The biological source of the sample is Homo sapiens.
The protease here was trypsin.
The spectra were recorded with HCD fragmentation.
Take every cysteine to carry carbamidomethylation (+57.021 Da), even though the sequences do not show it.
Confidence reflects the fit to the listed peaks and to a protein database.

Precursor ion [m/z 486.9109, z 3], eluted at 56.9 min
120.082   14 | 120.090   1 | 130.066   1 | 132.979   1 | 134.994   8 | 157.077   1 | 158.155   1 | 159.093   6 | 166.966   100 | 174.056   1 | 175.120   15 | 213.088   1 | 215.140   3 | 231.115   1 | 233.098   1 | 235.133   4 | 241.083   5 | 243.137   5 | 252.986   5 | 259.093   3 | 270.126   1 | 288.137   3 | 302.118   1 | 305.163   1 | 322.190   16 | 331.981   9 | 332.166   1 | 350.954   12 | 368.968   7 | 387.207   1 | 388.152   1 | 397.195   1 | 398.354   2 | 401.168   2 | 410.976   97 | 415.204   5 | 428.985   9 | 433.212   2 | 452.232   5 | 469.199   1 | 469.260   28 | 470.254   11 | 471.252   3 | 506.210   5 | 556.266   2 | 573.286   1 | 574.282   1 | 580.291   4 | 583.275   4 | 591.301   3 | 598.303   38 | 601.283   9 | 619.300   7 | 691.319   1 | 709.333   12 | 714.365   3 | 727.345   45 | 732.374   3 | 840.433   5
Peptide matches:
- WTMSLLEEFFR, near certain, 99%
Bond coverage: 8 of 10
Species: Homo sapiens
Measured neutral mass: 1457.711 Da
Residues whose order the peaks leave open: W1-T2, M3-S4
Fragment annotation: immonium F = 120.08; immonium W = 159.09; y1 = 175.12; internal LE-CO = 215.14; internal TM = 233.10; y3(2+) = 235.13; internal EE-H2O = 241.08; internal LE = 243.14; internal EE = 259.09; b2-H2O = 270.13; b2 = 288.14; y2-NH3 = 305.16; y2 = 322.19; internal MSL = 332.17; b3-H2O = 401.17; internal TMSL = 433.21; y3-NH3 = 452.23; y3 = 469.26; b4 = 506.21; y4-H2O = 580.29; a5 = 591.30; y4 = 598.30; b5-H2O = 601.28; b5 = 619.30; y5-H2O = 709.33; b6-H2O = 714.37; y5 = 727.35; b6 = 732.37; y6 = 840.43